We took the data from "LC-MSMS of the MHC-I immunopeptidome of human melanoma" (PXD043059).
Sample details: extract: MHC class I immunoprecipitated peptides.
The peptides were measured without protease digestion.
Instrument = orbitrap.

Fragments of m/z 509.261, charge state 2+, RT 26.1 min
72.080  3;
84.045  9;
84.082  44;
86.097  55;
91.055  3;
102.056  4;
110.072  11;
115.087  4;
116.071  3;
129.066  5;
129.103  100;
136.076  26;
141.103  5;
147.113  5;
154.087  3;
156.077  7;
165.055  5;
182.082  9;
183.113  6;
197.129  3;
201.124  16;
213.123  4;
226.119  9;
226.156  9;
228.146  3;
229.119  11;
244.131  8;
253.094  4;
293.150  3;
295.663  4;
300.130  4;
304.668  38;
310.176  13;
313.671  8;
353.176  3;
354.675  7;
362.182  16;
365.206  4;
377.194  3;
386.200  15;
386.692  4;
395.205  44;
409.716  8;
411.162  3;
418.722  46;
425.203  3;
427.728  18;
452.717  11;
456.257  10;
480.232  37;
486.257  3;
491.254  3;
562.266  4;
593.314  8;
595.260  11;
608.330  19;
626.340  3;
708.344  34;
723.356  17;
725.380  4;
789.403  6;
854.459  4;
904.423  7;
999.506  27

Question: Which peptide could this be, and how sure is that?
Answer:
1) LDARHDKY (prob. 99%)

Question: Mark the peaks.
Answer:
- imm(K-NH3), 84.082
- imm(L/I), 86.097
- imm(H), 110.072
- imm(Y), 136.076
- y1, 182.082
- a2, 201.124
- internal AR, 228.146
- b2, 229.119
- internal DK, 244.131
- internal HD, 253.094
- y2-NH3, 293.150
- y2, 310.176
- b6++, 354.675
- internal ARH, 365.206
- y6-H2O++, 386.200
- y6-NH3++, 386.692
- y6++, 395.205
- b7-H2O++, 409.716
- b7++, 418.722
- y3, 425.203
- y7++, 452.717
- b4, 456.257
- internal DARH, 480.232
- y4, 562.266
- b5, 593.314
- b6, 708.344
- y6, 789.403
- y7, 904.423

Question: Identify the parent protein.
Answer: Translin-associated protein X (TSNAX, Q99598), residues 46 to 53.

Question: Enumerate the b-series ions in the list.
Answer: b2, b4, b5, b6 and b7.

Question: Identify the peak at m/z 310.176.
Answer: The m/z 310.176 peak is y2, meaning the last 2 residues (KY), charge 1+.